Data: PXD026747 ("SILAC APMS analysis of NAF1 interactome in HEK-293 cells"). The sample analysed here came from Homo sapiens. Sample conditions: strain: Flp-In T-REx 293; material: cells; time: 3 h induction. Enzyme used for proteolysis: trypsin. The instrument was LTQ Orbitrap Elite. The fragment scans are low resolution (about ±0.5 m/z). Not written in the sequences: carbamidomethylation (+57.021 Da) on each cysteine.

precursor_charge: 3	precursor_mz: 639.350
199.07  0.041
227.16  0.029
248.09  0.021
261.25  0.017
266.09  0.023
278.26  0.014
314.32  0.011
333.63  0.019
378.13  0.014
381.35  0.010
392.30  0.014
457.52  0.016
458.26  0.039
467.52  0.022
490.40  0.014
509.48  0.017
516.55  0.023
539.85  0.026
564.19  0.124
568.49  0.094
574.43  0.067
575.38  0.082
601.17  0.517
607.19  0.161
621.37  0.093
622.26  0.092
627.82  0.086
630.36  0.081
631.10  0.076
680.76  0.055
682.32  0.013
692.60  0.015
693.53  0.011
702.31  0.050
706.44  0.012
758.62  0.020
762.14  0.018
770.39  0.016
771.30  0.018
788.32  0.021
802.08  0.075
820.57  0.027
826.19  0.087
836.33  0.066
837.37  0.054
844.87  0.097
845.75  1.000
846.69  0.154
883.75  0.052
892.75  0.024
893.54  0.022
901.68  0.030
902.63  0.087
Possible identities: {"IISSIEQK(+4.03)EENK(+4.03)GGEDK(+4.03)": "99%"}
Mods: a SILAC label on K8, a SILAC label on K12 and a SILAC label on K17; Theoretical neutral mass: 1915.0288 Da; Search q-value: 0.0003; Precursor neutral mass: 1915.028 Da
Peaks accounted for: {"845.75": "y15²⁺", "564.19": "y15³⁺ or y10-H2O²⁺", "826.19": "b15²⁺", "802.08": "y14²⁺", "883.75": "b16²⁺", "199.07": "a2", "227.16": "b2", "266.09": "y2", "248.09": "y2-H2O", "758.62": "y13²⁺"}